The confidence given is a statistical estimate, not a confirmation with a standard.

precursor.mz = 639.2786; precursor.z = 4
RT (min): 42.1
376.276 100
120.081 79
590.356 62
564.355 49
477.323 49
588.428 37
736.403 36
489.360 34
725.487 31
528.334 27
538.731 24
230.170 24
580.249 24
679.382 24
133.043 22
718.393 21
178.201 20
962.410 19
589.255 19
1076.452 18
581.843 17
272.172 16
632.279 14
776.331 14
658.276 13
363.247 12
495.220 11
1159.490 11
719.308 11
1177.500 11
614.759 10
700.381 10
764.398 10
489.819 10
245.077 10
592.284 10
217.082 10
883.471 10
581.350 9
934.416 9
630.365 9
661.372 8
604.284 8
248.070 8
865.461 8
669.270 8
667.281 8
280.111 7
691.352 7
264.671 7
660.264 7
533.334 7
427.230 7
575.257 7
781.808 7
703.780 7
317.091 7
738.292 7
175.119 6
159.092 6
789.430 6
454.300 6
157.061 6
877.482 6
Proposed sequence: DELHHSGWNTC[Carbamidomethyl]SSC[Carbamidomethyl]FGDSTK[TMT6plex], very high
Molecular formula: C103[13C]4H157N30[15N]O38S2; Matched intensity: 61%; Stretches of unproven order: D1-E2, L3-H4, S12-C14
Assigned peaks:
m/z 376.276: y1
m/z 477.323: y2
m/z 564.355: y3
m/z 679.382: y4
m/z 736.403: y5
m/z 883.471: y6
m/z 245.077: b2
m/z 495.220: b4
m/z 632.279: b5
m/z 719.308: b6
m/z 776.331: b7
m/z 962.410: b8
m/z 1076.452: b9
m/z 538.731: b9(2+)
m/z 1177.500: b10
m/z 589.255: b10(2+)
m/z 669.270: b11(2+)
m/z 661.372: y4-H2O
m/z 718.393: y5-H2O
m/z 865.461: y6-H2O
m/z 1159.490: b10-H2O
m/z 580.249: b10-H2O(2+)
m/z 660.264: b11-H2O(2+)
m/z 703.780: b12-H2O(2+)
m/z 217.082: a2
m/z 604.284: a5
m/z 934.416: a8
m/z 248.070: int C[Carbamidomethyl]S
m/z 120.081: imm F
m/z 133.043: imm C(cam)
m/z 159.092: imm W
m/z 230.170: tag ion

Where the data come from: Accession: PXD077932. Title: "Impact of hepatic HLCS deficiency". Taxonomy: Mus musculus. Sample details: run type: fraction series; material: liver; genotype: Hlcs floxed; time: 24 h fasted; tmt mix: eGFP-injected control and iCre-injected Hlcs liver knockout; fraction: 24. The digestion used trypsin. Instrument used: Orbitrap Fusion Lumos. Fragmentation used: HCD.